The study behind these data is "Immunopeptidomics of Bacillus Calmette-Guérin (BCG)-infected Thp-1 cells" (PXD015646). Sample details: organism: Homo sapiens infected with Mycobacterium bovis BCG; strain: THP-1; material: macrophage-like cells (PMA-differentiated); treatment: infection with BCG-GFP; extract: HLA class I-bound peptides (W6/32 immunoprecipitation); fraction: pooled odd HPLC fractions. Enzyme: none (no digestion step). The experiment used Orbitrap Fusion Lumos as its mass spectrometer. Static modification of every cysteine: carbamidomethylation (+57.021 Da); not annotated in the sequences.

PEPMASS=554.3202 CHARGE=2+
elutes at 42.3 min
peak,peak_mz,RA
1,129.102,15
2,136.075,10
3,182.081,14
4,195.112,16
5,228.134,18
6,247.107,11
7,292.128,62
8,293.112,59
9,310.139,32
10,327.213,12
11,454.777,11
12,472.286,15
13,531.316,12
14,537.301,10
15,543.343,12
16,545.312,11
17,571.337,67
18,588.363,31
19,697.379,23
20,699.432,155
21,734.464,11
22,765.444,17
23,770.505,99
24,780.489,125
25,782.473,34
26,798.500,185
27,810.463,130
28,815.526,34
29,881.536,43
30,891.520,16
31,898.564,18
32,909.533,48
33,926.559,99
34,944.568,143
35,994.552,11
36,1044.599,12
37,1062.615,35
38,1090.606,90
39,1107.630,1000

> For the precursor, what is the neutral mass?
That works out to 1106.626 Da: (m/z − 1.00728) × 2.

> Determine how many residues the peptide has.
Residues: 9.

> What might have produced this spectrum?
LGRLMKVQY [firm, 99%]

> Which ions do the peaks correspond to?
y1: 182.081
y2: 310.139
y4: 537.301
y8: 994.552
b3: 327.213
b5: 571.337
b6: 699.432
b7: 798.500
b8: 926.559
y2-H2O: 292.128
y2-NH3: 293.112
b7-H2O: 780.489
b8-NH3: 909.533
b8-H2O^2: 454.777
a5: 543.343
a7: 770.505
a8: 898.564
p-H2O^2: 545.312
p: 1107.630
Imm-Y: 136.075

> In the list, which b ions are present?
b3, b5, b6, b7 and b8.

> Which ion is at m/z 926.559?
The annotation at m/z 926.559 is b8, which stands for the first 8 residues (LGRLMKVQ), charge 1+.